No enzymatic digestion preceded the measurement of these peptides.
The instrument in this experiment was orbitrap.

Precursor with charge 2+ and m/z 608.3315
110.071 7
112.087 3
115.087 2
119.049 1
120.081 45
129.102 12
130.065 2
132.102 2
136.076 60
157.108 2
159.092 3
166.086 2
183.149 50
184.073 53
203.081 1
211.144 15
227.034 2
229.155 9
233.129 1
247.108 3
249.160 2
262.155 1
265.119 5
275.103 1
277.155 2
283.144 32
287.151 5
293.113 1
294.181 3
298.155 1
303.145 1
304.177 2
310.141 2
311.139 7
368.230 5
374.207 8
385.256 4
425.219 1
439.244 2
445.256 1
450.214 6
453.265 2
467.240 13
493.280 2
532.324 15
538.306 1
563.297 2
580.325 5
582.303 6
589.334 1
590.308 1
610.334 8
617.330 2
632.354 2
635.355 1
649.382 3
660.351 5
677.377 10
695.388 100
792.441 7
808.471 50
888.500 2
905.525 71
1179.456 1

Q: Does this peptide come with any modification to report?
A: None.

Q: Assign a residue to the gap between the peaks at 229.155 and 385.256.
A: They sit 156.101 apart, and that matches arginine (R) (residue mass 156.101).

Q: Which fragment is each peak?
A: 112.087 [Imm-R-NH3]; 120.081 [Imm-F]; 132.102 [y1]; 136.076 [Imm-Y]; 211.144 [y2-H2O]; 229.155 [y2]; 249.160 [int IY-CO]; 277.155 [int IY]; 283.144 [a2]; 304.177 [int FR]; 311.139 [b2]; 368.230 [y3-NH3]; 374.207 [int YPI]; 385.256 [y3]; 453.265 [y7^2+]; 467.240 [int YFR]; 532.324 [y4]; 580.325 [int IYFR]; 677.377 [int PIYFR]; 695.388 [y5]; 808.471 [y6]; 888.500 [y7-NH3]; 905.525 [y7]

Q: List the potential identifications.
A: {"FYPIYFRPL": 0.99}

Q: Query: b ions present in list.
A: b2.

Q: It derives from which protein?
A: Small integral membrane protein 20 (SMIM20, Q8N5G0), residues 22 to 30.

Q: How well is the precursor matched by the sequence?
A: The computed m/z is 608.3317; the error is therefore -0.3 ppm.

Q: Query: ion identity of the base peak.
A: m/z: 695.388 | Ion: y5 | Description: the last 5 residues (YFRPL), charge 1+